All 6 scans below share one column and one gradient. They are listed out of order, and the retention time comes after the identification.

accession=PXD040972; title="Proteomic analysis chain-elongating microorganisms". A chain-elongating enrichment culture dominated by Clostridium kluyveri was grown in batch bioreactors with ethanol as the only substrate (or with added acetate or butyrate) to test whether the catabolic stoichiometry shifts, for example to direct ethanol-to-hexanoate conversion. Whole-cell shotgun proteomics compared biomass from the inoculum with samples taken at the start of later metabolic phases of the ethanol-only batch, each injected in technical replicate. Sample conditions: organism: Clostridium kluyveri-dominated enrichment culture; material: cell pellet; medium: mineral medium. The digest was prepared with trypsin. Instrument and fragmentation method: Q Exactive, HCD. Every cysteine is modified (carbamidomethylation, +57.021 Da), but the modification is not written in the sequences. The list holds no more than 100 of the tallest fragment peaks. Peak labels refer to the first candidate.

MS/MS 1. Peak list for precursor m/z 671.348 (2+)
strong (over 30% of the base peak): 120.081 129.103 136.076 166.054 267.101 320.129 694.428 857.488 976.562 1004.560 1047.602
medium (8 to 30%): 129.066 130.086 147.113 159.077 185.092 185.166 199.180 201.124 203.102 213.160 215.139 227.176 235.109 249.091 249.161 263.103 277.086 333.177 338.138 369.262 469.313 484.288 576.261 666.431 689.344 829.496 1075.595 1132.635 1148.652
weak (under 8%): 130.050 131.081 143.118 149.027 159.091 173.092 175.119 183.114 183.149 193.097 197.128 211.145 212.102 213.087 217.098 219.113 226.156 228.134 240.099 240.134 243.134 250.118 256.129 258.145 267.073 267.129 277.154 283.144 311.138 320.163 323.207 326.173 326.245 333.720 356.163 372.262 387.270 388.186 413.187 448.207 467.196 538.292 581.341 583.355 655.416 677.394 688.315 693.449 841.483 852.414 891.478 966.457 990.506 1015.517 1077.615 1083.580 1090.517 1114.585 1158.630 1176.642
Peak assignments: y1 at 166.054 | y2 at 267.101 | y3 at 338.138 | b2 at 213.160 | b3 at 369.262 | b4 at 484.288 | b5 at 581.341 | b6 at 694.428 | b7 at 857.488 | b8 at 1004.560 | b9 at 1075.595 | b10 at 1176.642 | y2-CH4SO at 203.102 | y2-H2O at 249.091 | y3-H2O at 320.129 | y4-H2O at 467.196 | b6-NH3 at 677.394 | b10-H2O at 1158.630 | a2 at 185.166 | a6 at 666.431 | a7 at 829.496 | a8 at 976.562 | a9 at 1047.602 | a10 at 1148.652 | internal AT at 173.092 | internal PI-CO at 183.149 | internal DP-CO at 185.092 | internal PI at 211.145 | internal DP at 213.087 | internal FA at 219.113 | internal IY-CO at 249.161 | internal IY at 277.154 | internal YF-CO at 283.144 | internal YF at 311.138 | internal FAT at 320.163 | internal DPI at 326.173 | immonium F at 120.081 | immonium Y at 136.076
Proposed peptide: IVRDPIYFATM[Oxidation]
ID confidence: 0.99
tR = 79.0 min

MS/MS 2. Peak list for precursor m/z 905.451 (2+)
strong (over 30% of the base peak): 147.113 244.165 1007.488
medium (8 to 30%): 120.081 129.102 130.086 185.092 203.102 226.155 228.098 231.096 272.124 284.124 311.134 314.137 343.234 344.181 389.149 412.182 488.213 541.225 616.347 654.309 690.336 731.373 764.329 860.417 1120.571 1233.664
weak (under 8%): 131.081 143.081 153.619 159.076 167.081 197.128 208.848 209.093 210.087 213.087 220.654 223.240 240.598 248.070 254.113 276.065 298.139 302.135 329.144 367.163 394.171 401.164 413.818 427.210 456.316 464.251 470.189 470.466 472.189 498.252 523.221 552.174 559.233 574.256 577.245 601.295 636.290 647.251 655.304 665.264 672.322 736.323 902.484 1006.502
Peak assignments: y1 at 147.113 | y2 at 244.165 | y3 at 343.234 | y4 at 456.316 | y5 at 616.347 | y6 at 731.373 | y7 at 860.417 | y8 at 1007.488 | y9 at 1120.571 | y10 at 1233.664 | b2 at 159.076 | b6 at 577.245 | b7 at 690.336 | y1-H2O at 129.102 | y1-NH3 at 130.086 | y2-H2O at 226.155 | b3-H2O at 228.098 | b4-H2O at 329.144 | b6-H2O at 559.233 | b7-H2O at 672.322 | a2 at 131.081 | internal TT-H2O at 185.092 | internal VP at 197.128 | internal TT at 203.102 | internal TE-H2O at 213.087 | internal TE at 231.096 | internal N[Deamidated]C-CO at 248.070 | internal N[Deamidated]C at 276.065 | internal TEL at 344.181 | internal N[Deamidated]CI at 389.149 | internal N[Deamidated]CIV at 488.213 | internal FEN[Deamidated]C at 552.174 | immonium F at 120.081
Proposed peptide: ASSTTELIFEN[Deamidated]CIVPK
ID confidence: 0.99
tR = 98.9 min

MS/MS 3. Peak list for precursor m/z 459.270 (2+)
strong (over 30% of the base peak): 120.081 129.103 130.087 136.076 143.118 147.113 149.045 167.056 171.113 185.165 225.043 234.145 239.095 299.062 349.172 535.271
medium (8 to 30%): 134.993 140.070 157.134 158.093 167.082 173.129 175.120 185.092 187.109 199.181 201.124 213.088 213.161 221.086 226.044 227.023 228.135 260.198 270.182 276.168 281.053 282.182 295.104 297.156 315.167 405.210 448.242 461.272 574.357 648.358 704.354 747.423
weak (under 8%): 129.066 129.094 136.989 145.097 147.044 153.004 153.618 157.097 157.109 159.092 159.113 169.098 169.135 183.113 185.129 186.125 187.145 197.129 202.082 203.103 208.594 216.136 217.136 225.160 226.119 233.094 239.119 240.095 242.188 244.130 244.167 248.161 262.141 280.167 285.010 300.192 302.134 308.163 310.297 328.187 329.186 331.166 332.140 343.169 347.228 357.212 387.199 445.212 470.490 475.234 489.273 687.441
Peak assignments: y1 at 147.113 | y2 at 234.145 | y3 at 349.172 | y4 at 448.242 | y5 at 535.271 | y6 at 648.358 | y7 at 747.423 | b2 at 171.113 | b3 at 270.182 | y1-H2O at 129.103 | y1-NH3 at 130.087 | y2-H2O at 216.136 | y3-H2O at 331.166 | a2 at 143.118 | a3 at 242.188 | internal VIS-H2O at 282.182 | internal VIS at 300.192 | internal SVN[Deamidated] at 302.134
Proposed peptide: GIVISVN[Deamidated]SK
ID confidence: 0.99
tR = 41.2 min

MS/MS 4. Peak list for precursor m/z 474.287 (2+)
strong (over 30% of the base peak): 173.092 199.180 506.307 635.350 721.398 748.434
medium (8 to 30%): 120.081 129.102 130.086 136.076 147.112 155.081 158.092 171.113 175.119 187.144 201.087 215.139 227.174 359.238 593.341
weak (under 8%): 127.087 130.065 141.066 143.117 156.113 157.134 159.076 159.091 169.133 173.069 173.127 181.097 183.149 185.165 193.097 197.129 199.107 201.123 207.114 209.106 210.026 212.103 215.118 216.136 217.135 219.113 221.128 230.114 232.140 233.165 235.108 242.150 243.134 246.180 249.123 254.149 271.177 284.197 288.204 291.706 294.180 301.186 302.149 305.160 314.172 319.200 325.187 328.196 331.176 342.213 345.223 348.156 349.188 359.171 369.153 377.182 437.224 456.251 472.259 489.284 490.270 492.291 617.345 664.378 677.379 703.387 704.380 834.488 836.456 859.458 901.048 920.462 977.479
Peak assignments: y1 at 175.119 | y2 at 232.140 | y3 at 345.223 | y4 at 492.291 | y5 at 593.341 | y6 at 664.378 | y7 at 721.398 | y8 at 834.488 | b2 at 227.174 | b3 at 284.197 | y1-NH3 at 158.092 | y3-NH3 at 328.196 | y7-H2O at 703.387 | a2 at 199.180 | internal GAT-H2O at 212.103 | internal GAT at 230.114 | internal IGA at 242.150 | internal GATF at 377.182 | immonium F at 120.081
Proposed peptide: LIGATFIGR
ID confidence: 0.99
tR = 69.2 min

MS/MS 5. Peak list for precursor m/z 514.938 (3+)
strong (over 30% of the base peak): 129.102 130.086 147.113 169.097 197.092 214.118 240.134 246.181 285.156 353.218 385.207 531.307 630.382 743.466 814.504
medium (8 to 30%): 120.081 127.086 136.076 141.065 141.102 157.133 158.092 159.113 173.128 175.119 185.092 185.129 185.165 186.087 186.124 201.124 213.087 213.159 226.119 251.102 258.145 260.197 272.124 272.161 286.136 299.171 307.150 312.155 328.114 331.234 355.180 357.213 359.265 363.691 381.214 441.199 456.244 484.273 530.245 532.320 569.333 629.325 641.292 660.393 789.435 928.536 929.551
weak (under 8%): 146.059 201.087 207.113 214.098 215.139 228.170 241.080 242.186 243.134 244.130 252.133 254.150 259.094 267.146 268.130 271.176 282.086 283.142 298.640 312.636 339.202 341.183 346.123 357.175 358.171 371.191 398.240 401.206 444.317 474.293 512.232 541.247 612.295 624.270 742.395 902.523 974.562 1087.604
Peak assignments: y1 at 147.113 | y2 at 260.197 | y3 at 331.234 | y4 at 444.317 | y6 at 660.393 | y7 at 789.435 | y8 at 902.523 | y10 at 1087.604 | b2 at 213.087 | b3 at 328.114 | b6 at 641.292 | y1-H2O at 129.102 | y1-NH3 at 130.086 | y2-H2O at 242.186 | b6-NH3++ at 312.636 | b10-H2O++ at 541.247 | a2 at 185.092
Proposed peptide: PDDKNALEESIALK
ID confidence: 0.99
tR = 63.2 min

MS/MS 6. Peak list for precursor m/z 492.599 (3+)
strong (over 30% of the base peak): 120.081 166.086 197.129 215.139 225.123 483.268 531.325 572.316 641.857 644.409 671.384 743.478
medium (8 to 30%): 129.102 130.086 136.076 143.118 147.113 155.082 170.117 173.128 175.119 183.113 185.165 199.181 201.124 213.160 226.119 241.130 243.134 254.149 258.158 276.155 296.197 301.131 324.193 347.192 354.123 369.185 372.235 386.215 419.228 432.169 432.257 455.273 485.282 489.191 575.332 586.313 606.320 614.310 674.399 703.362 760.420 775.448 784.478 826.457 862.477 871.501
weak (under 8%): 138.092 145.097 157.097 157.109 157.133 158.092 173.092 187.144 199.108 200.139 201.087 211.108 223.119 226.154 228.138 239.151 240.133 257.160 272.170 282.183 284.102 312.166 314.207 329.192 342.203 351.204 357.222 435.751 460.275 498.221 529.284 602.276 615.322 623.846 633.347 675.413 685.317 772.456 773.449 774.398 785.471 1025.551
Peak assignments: y1 at 166.086 | y4 at 419.228 | y5 at 575.332 | y6 at 674.399 | y7 at 775.448 | y8 at 862.477 | b2 at 258.158 | b4 at 483.268 | b5 at 614.310 | b9++ at 529.284 | b11++ at 606.320 | y6-NH3++ at 329.192 | b2-NH3 at 241.130 | a4 at 455.273 | a5 at 586.313 | internal PGV at 254.149 | immonium F at 120.081
Proposed peptide: TRPQMSTVRPGVF
ID confidence: 0.99
tR = 51.6 min